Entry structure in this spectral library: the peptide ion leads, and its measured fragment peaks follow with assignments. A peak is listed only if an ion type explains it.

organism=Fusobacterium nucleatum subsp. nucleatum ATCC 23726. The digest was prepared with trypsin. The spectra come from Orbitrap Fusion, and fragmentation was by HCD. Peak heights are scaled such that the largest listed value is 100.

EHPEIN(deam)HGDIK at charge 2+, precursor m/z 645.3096
m/z:129.10 | height:92 | assignment:y1-H2O; m/z:130.09 | height:11 | assignment:y1-NH3; m/z:147.11 | height:29 | assignment:y1; m/z:239.11 | height:27 | assignment:a2
m/z:249.10 | height:100 | assignment:b2-H2O; m/z:260.20 | height:29 | assignment:y2; m/z:267.11 | height:100 | assignment:b2; m/z:310.11 | height:13 | assignment:int N(deam)HG
m/z:423.20 | height:12 | assignment:int IN(deam)HG; m/z:425.14 | height:12 | assignment:int N(deam)HGD; m/z:432.25 | height:14 | assignment:y4; m/z:455.21 | height:15 | assignment:int PEIN(deam)
m/z:569.30 | height:61 | assignment:y5; m/z:592.27 | height:17 | assignment:int PEIN(deam)H; m/z:684.33 | height:26 | assignment:y6; m/z:797.42 | height:11 | assignment:y7
m/z:1005.50 | height:17 | assignment:y9-H2O; m/z:1023.51 | height:56 | assignment:y9
How sure: near certain, 99%

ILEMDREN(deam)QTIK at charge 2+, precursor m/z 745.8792
m/z:129.10 | height:44 | assignment:y1-H2O; m/z:130.09 | height:41 | assignment:y1-NH3; m/z:147.11 | height:72 | assignment:y1; m/z:187.14 | height:18 | assignment:int TI-CO
m/z:199.18 | height:99 | assignment:a2; m/z:215.14 | height:10 | assignment:int TI; m/z:227.18 | height:58 | assignment:b2; m/z:243.13 | height:15 | assignment:int LE
m/z:260.20 | height:32 | assignment:y2; m/z:356.22 | height:16 | assignment:b3; m/z:361.25 | height:23 | assignment:y3; m/z:401.18 | height:10 | assignment:int DRE
m/z:471.29 | height:13 | assignment:y4-H2O; m/z:472.28 | height:18 | assignment:y4-NH3; m/z:489.30 | height:21 | assignment:y4; m/z:516.21 | height:7 | assignment:int DREN(deam)
m/z:568.28 | height:9 | assignment:y9^2+; m/z:604.33 | height:7 | assignment:y5; m/z:632.80 | height:10 | assignment:y10^2+; m/z:689.34 | height:19 | assignment:y11^2+
m/z:736.88 | height:9 | assignment:parent-H2O^2+; m/z:758.39 | height:10 | assignment:b6; m/z:859.44 | height:12 | assignment:a7; m/z:887.43 | height:17 | assignment:b7
m/z:889.47 | height:9 | assignment:y7; m/z:1002.46 | height:100 | assignment:b8; m/z:1130.52 | height:39 | assignment:b9; m/z:1135.54 | height:15 | assignment:y9
m/z:1203.57 | height:30 | assignment:a10; m/z:1213.56 | height:23 | assignment:b10-H2O; m/z:1231.57 | height:35 | assignment:b10; m/z:1246.58 | height:11 | assignment:y10-H2O
m/z:1264.59 | height:42 | assignment:y10; m/z:1316.66 | height:23 | assignment:a11; m/z:1344.65 | height:9 | assignment:b11; m/z:1377.67 | height:13 | assignment:y11
How sure: near certain, 99%

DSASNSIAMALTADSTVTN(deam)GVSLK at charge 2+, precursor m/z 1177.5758
m/z:256.09 | height:44 | assignment:b3-H2O; m/z:260.20 | height:35 | assignment:y2; m/z:272.16 | height:27 | assignment:int SIA; m/z:274.10 | height:28 | assignment:b3
m/z:300.19 | height:34 | assignment:int VSL; m/z:315.17 | height:31 | assignment:int NSI; m/z:347.23 | height:55 | assignment:y3; m/z:503.32 | height:100 | assignment:y5
m/z:544.20 | height:33 | assignment:b6-H2O; m/z:618.35 | height:64 | assignment:y6; m/z:719.39 | height:76 | assignment:y7; m/z:1006.54 | height:33 | assignment:y10
m/z:1121.58 | height:43 | assignment:y11; m/z:1192.61 | height:38 | assignment:y12; m/z:1293.66 | height:67 | assignment:y13; m/z:1406.74 | height:44 | assignment:y14
m/z:1477.78 | height:36 | assignment:y15; m/z:1679.85 | height:26 | assignment:y17
How sure: near certain, 99%